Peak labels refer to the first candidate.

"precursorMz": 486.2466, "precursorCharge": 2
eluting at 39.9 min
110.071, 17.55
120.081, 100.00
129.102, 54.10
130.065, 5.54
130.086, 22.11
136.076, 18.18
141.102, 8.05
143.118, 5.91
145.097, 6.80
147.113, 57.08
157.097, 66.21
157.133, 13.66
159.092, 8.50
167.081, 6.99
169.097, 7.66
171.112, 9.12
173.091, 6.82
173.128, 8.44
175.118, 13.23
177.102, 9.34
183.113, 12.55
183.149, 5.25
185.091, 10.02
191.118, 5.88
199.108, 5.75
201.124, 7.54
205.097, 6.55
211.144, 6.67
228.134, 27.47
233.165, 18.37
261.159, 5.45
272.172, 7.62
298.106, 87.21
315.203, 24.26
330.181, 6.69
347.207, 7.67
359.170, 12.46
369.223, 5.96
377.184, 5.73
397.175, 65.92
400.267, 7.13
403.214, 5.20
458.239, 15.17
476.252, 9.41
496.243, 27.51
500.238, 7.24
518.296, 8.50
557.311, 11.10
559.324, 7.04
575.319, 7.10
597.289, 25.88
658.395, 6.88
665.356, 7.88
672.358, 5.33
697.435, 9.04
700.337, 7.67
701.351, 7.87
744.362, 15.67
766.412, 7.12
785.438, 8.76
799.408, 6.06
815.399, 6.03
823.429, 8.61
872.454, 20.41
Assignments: y1 at 147.11; y2 at 298.11; y3 at 397.18; y4 at 496.24; y5 at 597.29; y6 at 744.36; y7 at 815.40; b2 at 157.10; b3 at 228.13; b5 at 476.25; b6 at 575.32; y1-NH3 at 130.09; b5-H2O at 458.24; b6-H2O at 557.31; a2 at 129.10; internal TV-CO at 173.13; internal TV-H2O at 183.11; internal TV at 201.12; internal GAFT at 377.18; immonium F at 120.08
Potential peptides:
1. VGAFTVVC[Trioxidation]K, probability 90%
Modifications: trioxidation on C8
Molecular formula: C42H70N10O14S
Intensity explained: 61%
Source protein: Aspartate aminotransferase, mitochondrial (Got2, P05202)

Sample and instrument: Species in the dataset: Homo sapiens and Mus musculus. Cleavage enzyme: trypsin. Fragmentation mode: HCD.